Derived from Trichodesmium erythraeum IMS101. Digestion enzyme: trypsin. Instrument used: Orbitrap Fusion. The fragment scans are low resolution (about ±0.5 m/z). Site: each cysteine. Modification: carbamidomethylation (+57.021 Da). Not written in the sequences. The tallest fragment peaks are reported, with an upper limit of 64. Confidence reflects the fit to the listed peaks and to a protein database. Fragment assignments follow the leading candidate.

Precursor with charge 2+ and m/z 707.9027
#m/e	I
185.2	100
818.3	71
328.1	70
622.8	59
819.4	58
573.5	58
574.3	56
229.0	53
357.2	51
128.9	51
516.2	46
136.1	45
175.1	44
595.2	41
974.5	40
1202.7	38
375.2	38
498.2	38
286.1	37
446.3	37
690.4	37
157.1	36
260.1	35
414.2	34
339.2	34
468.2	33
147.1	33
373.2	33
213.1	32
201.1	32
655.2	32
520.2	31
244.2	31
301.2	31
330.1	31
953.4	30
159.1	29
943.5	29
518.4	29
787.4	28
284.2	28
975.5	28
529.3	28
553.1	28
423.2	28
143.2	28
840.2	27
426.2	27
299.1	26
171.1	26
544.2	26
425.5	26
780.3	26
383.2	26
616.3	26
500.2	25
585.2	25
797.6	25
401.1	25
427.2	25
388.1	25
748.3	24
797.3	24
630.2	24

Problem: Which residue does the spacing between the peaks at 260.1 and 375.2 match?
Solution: Subtraction gives 115.1, which matches the residue mass of aspartate (D) (115.0).

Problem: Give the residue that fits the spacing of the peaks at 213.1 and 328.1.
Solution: It works out to 115.0, which fits aspartate (D) (residue mass 115.0).

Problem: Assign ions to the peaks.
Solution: 147.1 -> y1 | 260.1 -> y2 | 375.2 -> y3 | 446.3 -> y4 | 818.3 -> y8 | 974.5 -> y10 | 544.2 -> y11^2 | 1202.7 -> y12 | 213.1 -> b2 | 328.1 -> b3 | 498.2 -> b5 | 423.2 -> b4-18 | 185.2 -> a2 | 975.5 -> y10 13C

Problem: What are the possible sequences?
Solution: VIDLGVMLAGADLK (confident, 99%)

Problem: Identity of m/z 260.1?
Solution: You are looking at y2 at m/z 260.1, which corresponds to the last 2 residues (LK), charge 1+.

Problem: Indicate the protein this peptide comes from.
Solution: Pentapeptide repeat (Tery_0807, Q117V0), residues 295 to 308.

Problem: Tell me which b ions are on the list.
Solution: b2, b3 and b5.

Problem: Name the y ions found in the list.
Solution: y1, y2, y3, y4, y8, y10, y11 and y12.